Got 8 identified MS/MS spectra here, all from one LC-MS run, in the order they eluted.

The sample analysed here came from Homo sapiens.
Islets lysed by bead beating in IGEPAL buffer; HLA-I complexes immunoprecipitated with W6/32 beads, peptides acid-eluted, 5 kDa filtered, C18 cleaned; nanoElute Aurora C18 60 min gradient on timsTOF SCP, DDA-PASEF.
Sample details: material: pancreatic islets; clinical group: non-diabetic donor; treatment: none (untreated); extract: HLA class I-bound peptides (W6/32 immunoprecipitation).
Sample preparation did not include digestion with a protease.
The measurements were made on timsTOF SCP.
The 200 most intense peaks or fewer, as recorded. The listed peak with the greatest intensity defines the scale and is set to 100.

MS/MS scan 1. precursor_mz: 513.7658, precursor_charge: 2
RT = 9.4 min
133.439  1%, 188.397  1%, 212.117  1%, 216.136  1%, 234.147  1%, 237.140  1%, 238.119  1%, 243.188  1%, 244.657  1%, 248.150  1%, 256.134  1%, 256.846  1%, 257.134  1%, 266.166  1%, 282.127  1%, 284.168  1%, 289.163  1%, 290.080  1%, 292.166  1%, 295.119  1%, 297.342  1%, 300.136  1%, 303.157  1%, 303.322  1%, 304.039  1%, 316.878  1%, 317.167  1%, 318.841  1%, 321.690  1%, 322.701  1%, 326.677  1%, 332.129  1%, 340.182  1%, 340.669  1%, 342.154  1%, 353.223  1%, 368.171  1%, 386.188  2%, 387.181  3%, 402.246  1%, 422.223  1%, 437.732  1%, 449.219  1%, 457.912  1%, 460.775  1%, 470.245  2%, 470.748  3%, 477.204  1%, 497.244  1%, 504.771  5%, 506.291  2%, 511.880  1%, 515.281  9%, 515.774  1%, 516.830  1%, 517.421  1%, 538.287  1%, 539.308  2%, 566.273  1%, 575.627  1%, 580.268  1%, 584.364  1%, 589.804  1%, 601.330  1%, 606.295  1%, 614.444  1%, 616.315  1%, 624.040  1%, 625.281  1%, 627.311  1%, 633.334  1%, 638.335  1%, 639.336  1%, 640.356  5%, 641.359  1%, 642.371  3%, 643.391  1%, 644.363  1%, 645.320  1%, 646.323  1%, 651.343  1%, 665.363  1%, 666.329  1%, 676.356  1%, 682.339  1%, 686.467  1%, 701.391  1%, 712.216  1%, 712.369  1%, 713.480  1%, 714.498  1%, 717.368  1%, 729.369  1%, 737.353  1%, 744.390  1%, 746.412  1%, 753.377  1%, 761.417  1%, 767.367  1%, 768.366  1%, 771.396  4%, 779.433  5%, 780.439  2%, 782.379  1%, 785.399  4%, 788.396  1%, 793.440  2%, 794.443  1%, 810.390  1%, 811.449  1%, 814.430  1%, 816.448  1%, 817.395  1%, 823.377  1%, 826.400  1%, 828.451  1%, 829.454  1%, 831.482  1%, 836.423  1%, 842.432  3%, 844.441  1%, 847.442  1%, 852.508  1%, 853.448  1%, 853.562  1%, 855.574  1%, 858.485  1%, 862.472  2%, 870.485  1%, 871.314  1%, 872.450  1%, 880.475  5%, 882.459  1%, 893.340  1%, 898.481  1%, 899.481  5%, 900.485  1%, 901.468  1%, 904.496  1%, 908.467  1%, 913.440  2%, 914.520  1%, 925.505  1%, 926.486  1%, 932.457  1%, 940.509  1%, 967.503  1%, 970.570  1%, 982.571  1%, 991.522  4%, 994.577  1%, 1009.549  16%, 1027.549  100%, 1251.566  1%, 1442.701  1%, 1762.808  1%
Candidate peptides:
1) SPAMTHRNL	90%
PTMs: none
Theoretical neutral mass: 1025.5076 Da
Bonds covered: 6 of 8
Protein's organism: Homo sapiens
Order not shown by the fragments: R7-L9
Fragment annotation:
m/z 238.119: b3-H2O
m/z 256.134: b3
m/z 257.134: b3 isotope
m/z 402.246: y3
m/z 470.245: y8^2+
m/z 539.308: y4
m/z 625.281: b6
m/z 640.356: y5
m/z 641.359: y5 isotope
m/z 753.377: y6-H2O
m/z 771.396: y6
m/z 842.432: y7

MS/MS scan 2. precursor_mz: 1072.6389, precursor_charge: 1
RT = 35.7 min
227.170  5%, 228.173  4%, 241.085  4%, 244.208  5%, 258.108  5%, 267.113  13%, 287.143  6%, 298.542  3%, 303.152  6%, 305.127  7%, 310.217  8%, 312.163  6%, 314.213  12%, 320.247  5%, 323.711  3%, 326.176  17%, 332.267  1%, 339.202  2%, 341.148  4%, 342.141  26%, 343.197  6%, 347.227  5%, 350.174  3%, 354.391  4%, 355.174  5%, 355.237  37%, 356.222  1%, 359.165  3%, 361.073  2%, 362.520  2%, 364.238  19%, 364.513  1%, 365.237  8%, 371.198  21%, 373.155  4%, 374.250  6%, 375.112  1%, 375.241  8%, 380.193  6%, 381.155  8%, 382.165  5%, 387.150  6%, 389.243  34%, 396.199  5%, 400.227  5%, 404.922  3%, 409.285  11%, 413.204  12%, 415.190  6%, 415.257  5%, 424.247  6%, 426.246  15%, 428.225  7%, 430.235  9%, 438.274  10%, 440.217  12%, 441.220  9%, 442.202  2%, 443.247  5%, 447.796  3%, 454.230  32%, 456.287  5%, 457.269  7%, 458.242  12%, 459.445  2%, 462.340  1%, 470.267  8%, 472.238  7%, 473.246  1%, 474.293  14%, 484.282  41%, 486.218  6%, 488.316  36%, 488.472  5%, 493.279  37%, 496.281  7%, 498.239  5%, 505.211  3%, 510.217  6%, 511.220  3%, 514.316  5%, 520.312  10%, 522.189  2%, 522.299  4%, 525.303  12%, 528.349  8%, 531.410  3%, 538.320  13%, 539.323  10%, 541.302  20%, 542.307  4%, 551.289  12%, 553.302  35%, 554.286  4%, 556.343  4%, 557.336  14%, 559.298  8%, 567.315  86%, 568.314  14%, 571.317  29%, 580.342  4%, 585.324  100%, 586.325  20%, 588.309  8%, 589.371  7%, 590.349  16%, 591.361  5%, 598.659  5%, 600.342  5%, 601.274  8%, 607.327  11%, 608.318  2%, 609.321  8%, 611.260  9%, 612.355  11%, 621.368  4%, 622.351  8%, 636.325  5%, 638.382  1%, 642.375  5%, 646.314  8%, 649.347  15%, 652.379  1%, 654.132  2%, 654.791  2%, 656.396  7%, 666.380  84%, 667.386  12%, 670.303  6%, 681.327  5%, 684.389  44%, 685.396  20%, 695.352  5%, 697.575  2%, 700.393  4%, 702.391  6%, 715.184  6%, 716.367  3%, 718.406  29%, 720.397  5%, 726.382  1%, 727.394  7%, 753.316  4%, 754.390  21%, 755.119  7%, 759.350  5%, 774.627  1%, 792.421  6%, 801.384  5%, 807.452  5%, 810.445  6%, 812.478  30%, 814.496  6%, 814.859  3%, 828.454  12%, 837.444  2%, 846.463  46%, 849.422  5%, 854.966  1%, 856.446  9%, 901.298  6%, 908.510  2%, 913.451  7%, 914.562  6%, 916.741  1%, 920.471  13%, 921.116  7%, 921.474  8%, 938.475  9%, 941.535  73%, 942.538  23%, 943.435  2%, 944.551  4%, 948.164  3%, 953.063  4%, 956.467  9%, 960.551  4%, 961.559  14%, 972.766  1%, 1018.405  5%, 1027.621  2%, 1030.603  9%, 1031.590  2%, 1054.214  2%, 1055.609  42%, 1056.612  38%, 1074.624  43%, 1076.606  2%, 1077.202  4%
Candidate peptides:
1) ILQETVKEL	99%
PTMs: none
Theoretical neutral mass: 1071.6176 Da
Bonds covered: 7 of 8
Protein's organism: Homo sapiens
Order not shown by the fragments: none
Fragment annotation:
m/z 228.173: internal VK
m/z 258.108: internal QE
m/z 341.148: internal QET-H2O
m/z 355.237: b3
m/z 359.165: internal QET
m/z 371.198: internal LQE
m/z 389.243: y3
m/z 456.287: a4
m/z 472.238: internal LQET
m/z 473.246: internal LQET isotope
m/z 484.282: b4
m/z 488.316: y4
m/z 557.336: a5
m/z 567.315: b5-H2O
m/z 568.314: b5-H2O isotope
m/z 585.324: b5
m/z 586.325: b5 isotope
m/z 589.371: y5
m/z 656.396: a6
m/z 666.380: b6-H2O
m/z 667.386: b6-H2O isotope
m/z 684.389: b6
m/z 685.396: b6 isotope
m/z 700.393: y6-H2O
m/z 718.406: y6
m/z 812.478: b7
m/z 828.454: y7-H2O
m/z 846.463: y7
m/z 941.535: b8
m/z 942.538: b8 isotope
m/z 1055.609: precursor-NH3
m/z 1056.612: precursor-NH3 isotope

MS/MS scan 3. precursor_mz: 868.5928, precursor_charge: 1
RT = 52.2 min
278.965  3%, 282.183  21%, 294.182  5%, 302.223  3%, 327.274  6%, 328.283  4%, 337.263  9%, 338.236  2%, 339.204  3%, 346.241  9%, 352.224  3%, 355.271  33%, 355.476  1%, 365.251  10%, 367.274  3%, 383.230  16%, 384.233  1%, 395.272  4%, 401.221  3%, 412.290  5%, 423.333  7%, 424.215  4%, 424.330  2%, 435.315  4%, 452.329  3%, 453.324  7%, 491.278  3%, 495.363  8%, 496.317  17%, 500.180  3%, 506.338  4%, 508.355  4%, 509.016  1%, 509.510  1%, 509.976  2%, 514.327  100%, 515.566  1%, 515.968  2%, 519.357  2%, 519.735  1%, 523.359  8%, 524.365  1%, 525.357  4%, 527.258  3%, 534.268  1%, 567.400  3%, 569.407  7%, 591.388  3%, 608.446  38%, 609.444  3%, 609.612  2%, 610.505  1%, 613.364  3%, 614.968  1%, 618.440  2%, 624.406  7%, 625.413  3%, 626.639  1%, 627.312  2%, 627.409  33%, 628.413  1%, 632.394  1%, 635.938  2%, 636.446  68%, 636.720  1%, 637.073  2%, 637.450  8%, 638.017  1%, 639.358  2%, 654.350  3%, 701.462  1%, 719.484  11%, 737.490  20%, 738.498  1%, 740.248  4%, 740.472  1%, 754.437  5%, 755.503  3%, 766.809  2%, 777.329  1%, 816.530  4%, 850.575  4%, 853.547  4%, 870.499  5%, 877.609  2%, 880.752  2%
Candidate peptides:
1) KLLPAITI	99%
PTMs: none
Theoretical neutral mass: 867.5793 Da
Bonds covered: 7 of 7
Protein's organism: Homo sapiens
Order not shown by the fragments: none
Fragment annotation:
m/z 282.183: internal LPA
m/z 327.274: a3
m/z 346.241: y3
m/z 355.271: b3
m/z 383.230: internal PAIT
m/z 384.233: internal PAIT isotope
m/z 395.272: internal LLPA
m/z 424.330: a4
m/z 452.329: b4
m/z 495.363: a5
m/z 496.317: y5-H2O
m/z 506.338: b5-NH3
m/z 514.327: y5
m/z 523.359: b5
m/z 524.365: b5 isotope
m/z 608.446: a6
m/z 609.444: a6 isotope
m/z 618.440: b6-H2O
m/z 627.409: y6
m/z 628.413: y6 isotope
m/z 636.446: b6
m/z 637.450: b6 isotope
m/z 719.484: b7-H2O
m/z 737.490: b7
m/z 738.498: b7 isotope
m/z 740.472: y7
m/z 850.575: precursor-H2O

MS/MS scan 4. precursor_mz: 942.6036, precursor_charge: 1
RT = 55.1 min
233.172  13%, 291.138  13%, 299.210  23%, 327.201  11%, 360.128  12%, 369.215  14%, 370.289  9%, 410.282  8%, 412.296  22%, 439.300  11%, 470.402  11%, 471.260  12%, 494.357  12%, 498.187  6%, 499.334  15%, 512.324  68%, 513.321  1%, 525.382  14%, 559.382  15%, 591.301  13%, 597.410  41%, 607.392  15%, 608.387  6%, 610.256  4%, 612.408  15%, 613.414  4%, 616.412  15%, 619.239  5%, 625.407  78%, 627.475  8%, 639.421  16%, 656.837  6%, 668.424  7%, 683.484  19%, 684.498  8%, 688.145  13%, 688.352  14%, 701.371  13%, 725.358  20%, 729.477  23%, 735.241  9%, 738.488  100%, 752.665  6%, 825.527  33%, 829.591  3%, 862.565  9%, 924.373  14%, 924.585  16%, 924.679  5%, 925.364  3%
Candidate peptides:
1) NVLGKLLSV	99%
PTMs: none
Theoretical neutral mass: 941.5910 Da
Bonds covered: 7 of 8
Protein's organism: Homo sapiens
Order not shown by the fragments: N1-V2
Fragment annotation:
m/z 299.210: a3
m/z 327.201: b3
m/z 412.296: internal LGKL
m/z 512.324: b5
m/z 513.321: b5 isotope
m/z 559.382: y5
m/z 597.410: a6
m/z 607.392: b6-H2O
m/z 608.387: b6-NH3
m/z 616.412: y6
m/z 625.407: b6
m/z 729.477: y7
m/z 738.488: b7
m/z 825.527: b8
m/z 924.585: precursor-H2O

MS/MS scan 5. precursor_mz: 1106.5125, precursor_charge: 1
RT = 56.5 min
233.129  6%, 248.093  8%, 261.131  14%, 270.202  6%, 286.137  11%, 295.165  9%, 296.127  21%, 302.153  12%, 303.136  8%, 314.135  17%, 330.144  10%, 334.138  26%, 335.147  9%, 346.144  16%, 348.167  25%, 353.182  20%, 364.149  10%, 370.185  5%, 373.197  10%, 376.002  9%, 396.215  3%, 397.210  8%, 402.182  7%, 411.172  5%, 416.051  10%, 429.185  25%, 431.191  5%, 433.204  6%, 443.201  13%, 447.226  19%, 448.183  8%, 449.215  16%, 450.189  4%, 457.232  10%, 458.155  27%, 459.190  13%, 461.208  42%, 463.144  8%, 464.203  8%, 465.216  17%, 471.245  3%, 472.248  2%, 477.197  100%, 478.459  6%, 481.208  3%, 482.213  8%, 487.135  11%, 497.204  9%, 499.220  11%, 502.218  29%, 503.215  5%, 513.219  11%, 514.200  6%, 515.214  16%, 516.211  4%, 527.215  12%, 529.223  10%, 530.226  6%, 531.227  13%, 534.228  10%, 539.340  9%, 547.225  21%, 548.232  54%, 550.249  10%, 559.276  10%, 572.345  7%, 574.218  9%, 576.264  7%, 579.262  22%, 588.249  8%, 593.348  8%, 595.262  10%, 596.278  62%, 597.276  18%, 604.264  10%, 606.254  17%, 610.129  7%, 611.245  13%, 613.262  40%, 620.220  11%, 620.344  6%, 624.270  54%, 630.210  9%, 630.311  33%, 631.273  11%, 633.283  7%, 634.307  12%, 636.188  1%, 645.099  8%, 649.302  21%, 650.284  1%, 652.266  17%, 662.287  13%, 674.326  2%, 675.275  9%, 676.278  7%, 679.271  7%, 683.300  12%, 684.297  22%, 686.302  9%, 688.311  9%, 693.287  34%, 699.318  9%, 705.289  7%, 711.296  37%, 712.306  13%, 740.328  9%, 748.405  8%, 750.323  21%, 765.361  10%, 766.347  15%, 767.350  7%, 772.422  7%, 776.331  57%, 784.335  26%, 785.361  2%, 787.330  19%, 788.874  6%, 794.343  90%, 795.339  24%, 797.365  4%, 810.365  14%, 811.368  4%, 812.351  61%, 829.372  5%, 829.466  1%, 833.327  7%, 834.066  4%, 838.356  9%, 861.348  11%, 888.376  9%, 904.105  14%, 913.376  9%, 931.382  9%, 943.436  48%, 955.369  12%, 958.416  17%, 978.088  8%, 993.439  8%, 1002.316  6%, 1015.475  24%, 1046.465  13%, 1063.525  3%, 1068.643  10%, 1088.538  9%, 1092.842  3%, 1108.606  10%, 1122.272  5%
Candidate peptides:
1) YPSEFSTYL	99%
PTMs: none
Theoretical neutral mass: 1105.4968 Da
Bonds covered: 6 of 8
Protein's organism: Homo sapiens
Order not shown by the fragments: S3-E4, Y8-L9
Fragment annotation:
m/z 233.129: a2
m/z 261.131: b2
m/z 295.165: y2
m/z 296.127: internal PSE-H2O
m/z 314.135: internal PSE
m/z 346.144: internal SEF-H2O
m/z 364.149: internal SEF
m/z 396.215: y3
m/z 459.190: b4-H2O
m/z 461.208: internal PSEF
m/z 477.197: b4
m/z 499.220: internal FSTY
m/z 548.232: internal PSEFS
m/z 596.278: a5
m/z 597.276: a5 isotope
m/z 606.254: b5-H2O
m/z 624.270: b5
m/z 630.311: y5
m/z 683.300: a6
m/z 693.287: b6-H2O
m/z 711.296: b6
m/z 712.306: b6 isotope
m/z 794.343: b7-H2O
m/z 795.339: b7-H2O isotope
m/z 812.351: b7
m/z 943.436: y8

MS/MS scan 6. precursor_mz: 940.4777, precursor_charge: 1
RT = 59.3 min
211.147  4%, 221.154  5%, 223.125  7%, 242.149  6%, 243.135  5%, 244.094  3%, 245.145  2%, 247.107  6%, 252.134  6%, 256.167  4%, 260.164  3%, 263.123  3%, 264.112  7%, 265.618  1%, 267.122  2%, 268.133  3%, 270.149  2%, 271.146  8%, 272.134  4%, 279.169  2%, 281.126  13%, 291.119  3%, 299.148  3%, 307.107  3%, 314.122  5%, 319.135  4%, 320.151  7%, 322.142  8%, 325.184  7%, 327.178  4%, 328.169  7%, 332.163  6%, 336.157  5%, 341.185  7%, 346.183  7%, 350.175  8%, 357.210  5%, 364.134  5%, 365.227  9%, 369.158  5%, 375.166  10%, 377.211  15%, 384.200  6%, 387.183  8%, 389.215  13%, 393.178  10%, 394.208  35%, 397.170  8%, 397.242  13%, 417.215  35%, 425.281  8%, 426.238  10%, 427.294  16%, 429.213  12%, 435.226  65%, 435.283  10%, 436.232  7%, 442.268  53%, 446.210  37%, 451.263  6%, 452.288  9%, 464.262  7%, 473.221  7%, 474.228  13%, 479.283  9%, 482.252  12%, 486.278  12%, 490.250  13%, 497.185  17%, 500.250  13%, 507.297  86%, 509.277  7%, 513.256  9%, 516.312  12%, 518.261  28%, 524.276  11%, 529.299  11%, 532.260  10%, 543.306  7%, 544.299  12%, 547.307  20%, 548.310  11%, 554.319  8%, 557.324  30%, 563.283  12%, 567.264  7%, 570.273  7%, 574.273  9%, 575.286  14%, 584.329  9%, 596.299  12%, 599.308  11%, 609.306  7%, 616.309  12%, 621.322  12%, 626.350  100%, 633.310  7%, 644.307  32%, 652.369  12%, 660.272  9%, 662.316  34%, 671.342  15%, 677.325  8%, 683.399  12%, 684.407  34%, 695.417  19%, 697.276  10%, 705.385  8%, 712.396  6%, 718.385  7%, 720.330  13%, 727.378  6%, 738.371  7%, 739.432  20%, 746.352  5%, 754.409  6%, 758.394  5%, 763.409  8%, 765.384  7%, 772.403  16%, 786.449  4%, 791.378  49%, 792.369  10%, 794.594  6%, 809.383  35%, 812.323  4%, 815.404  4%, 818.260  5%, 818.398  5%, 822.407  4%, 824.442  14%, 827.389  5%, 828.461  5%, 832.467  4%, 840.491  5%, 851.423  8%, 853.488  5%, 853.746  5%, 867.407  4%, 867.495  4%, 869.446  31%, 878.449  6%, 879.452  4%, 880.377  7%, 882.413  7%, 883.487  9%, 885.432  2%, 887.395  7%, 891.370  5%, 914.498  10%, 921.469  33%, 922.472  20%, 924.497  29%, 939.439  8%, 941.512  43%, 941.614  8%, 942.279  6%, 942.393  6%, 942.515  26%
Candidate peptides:
1) APTFTGSFL	99%
PTMs: none
Theoretical neutral mass: 939.4702 Da
Bonds covered: 7 of 8
Protein's organism: Homo sapiens
Order not shown by the fragments: P2-T3
Fragment annotation:
m/z 242.149: a3
m/z 270.149: b3
m/z 279.169: y2
m/z 328.169: internal PTF-H2O
m/z 332.163: internal TFT-H2O
m/z 346.183: internal PTF
m/z 350.175: internal TFT
m/z 389.215: a4
m/z 393.178: internal FTGS
m/z 417.215: b4
m/z 500.250: b5-H2O
m/z 518.261: b5
m/z 524.276: y5
m/z 575.286: b6
m/z 644.307: b7-H2O
m/z 662.316: b7
m/z 671.342: y6
m/z 791.378: b8-H2O
m/z 792.369: b8-H2O isotope
m/z 809.383: b8
m/z 851.423: y8-H2O
m/z 869.446: y8

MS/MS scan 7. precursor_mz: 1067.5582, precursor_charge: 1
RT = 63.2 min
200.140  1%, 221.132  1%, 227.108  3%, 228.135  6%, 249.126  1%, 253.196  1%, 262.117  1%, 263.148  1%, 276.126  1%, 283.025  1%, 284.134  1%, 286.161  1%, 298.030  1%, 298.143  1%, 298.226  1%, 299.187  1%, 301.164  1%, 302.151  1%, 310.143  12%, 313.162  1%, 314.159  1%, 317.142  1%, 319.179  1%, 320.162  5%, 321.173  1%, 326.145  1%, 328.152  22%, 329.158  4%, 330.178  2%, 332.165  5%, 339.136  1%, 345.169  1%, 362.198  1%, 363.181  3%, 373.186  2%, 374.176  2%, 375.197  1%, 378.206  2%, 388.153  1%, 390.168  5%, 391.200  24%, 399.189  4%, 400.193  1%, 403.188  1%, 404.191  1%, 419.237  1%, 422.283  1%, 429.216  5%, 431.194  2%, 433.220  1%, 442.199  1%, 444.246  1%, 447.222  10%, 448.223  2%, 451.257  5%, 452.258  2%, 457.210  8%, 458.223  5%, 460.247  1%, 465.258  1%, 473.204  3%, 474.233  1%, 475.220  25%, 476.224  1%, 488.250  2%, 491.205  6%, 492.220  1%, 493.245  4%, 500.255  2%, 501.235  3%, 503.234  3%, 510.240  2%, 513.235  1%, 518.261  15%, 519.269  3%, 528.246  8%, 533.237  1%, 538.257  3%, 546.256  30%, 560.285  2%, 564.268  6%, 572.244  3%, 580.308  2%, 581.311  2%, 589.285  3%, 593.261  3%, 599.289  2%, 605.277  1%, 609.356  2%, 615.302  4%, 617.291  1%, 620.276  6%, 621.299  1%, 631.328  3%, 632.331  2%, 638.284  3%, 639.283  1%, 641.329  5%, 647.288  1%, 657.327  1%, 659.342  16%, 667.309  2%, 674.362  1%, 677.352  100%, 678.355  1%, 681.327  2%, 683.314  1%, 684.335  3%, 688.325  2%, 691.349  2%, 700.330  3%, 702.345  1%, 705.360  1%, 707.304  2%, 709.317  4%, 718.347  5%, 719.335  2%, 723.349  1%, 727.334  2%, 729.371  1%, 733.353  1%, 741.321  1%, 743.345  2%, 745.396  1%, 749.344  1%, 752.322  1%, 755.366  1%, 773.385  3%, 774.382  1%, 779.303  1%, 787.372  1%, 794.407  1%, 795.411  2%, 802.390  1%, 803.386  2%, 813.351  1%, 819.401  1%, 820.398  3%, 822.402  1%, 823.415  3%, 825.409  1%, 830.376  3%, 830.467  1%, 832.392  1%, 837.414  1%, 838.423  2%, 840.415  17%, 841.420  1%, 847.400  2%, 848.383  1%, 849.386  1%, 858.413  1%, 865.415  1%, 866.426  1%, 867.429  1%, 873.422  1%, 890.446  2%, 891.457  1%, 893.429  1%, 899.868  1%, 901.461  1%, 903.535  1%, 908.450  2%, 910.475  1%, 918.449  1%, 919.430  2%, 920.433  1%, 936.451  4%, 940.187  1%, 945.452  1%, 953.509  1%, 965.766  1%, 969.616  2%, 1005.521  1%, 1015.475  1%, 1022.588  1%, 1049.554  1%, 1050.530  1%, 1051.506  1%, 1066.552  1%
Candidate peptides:
1) NLYPETFAL	99%
PTMs: none
Theoretical neutral mass: 1066.5335 Da
Bonds covered: 8 of 8
Protein's organism: Homo sapiens
Order not shown by the fragments: none
Fragment annotation:
m/z 200.140: a2
m/z 228.135: b2
m/z 302.151: internal TFA-H2O
m/z 310.143: internal PET-H2O
m/z 320.162: internal TFA
m/z 328.152: internal PET
m/z 329.158: internal PET isotope
m/z 390.168: internal YPE
m/z 391.200: b3
m/z 451.257: y4
m/z 452.258: y4 isotope
m/z 475.220: internal PETF
m/z 476.224: internal PETF isotope
m/z 488.250: b4
m/z 546.256: internal PETFA
m/z 580.308: y5
m/z 581.311: y5 isotope
m/z 599.289: b5-H2O
m/z 617.291: b5
m/z 659.342: y6-H2O
m/z 677.352: y6
m/z 678.355: y6 isotope
m/z 700.330: b6-H2O
m/z 718.347: b6
m/z 822.402: y7-H2O
m/z 837.414: a7
m/z 840.415: y7
m/z 841.420: y7 isotope
m/z 847.400: b7-H2O
m/z 848.383: b7-NH3
m/z 849.386: b7-NH3 isotope
m/z 865.415: b7
m/z 908.450: a8
m/z 918.449: b8-H2O
m/z 919.430: b8-NH3
m/z 920.433: b8-NH3 isotope
m/z 936.451: b8
m/z 953.509: y8
m/z 1050.530: precursor-NH3

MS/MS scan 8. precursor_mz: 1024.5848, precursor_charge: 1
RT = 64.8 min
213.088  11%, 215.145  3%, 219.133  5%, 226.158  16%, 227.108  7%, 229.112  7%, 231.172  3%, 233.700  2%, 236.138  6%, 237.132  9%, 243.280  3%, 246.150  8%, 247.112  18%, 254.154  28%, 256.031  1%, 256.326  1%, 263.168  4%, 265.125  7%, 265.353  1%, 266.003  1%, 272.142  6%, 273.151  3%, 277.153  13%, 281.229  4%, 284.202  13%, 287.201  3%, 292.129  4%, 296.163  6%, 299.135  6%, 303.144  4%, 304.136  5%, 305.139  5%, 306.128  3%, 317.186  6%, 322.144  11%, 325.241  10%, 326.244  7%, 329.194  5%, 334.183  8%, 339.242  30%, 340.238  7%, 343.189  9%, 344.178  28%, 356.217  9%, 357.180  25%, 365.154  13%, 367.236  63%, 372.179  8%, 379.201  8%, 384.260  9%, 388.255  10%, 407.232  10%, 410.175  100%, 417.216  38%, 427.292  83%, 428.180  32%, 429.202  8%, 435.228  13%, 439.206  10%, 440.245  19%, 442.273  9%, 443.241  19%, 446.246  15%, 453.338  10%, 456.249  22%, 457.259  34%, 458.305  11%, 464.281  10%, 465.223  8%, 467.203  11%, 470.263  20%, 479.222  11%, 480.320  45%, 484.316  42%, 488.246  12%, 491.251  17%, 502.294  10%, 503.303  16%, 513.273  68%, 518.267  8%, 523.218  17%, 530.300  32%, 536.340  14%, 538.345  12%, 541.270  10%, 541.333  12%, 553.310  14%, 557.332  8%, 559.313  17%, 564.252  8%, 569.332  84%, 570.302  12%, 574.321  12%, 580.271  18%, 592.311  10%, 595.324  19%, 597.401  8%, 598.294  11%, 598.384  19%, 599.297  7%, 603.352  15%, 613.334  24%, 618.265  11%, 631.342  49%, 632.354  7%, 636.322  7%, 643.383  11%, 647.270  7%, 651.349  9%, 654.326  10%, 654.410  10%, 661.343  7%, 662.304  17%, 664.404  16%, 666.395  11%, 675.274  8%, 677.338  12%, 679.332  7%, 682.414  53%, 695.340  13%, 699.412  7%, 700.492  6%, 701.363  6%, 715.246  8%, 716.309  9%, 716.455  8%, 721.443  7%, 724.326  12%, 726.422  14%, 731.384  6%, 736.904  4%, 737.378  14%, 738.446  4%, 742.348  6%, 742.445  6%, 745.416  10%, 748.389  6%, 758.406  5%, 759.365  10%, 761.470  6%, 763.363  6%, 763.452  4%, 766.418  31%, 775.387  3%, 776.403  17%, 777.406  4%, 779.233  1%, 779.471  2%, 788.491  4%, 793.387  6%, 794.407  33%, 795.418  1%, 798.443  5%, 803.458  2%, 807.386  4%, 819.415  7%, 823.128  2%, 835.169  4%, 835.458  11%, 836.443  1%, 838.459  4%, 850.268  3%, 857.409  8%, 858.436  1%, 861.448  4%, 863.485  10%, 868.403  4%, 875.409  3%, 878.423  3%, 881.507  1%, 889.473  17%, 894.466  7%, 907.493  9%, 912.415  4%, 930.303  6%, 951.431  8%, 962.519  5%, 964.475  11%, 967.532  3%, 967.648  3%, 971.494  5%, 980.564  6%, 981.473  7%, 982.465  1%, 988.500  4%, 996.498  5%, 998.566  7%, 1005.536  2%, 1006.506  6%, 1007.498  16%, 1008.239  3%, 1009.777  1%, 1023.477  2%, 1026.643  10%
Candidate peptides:
1) YTYIGPVLV	99%
PTMs: none
Theoretical neutral mass: 1023.5641 Da
Bonds covered: 7 of 8
Protein's organism: Homo sapiens
Order not shown by the fragments: Y1-T2
Fragment annotation:
m/z 231.172: y2
m/z 237.132: a2
m/z 265.125: b2
m/z 427.292: y4
m/z 428.180: b3
m/z 484.316: y5
m/z 513.273: a4
m/z 541.270: b4
m/z 580.271: b5-H2O
m/z 597.401: y6
m/z 598.294: b5
m/z 599.297: b5 isotope
m/z 677.338: b6-H2O
m/z 695.340: b6
m/z 766.418: a7
m/z 776.403: b7-H2O
m/z 777.406: b7-H2O isotope
m/z 794.407: b7
m/z 795.418: b7 isotope
m/z 889.473: b8-H2O
m/z 907.493: b8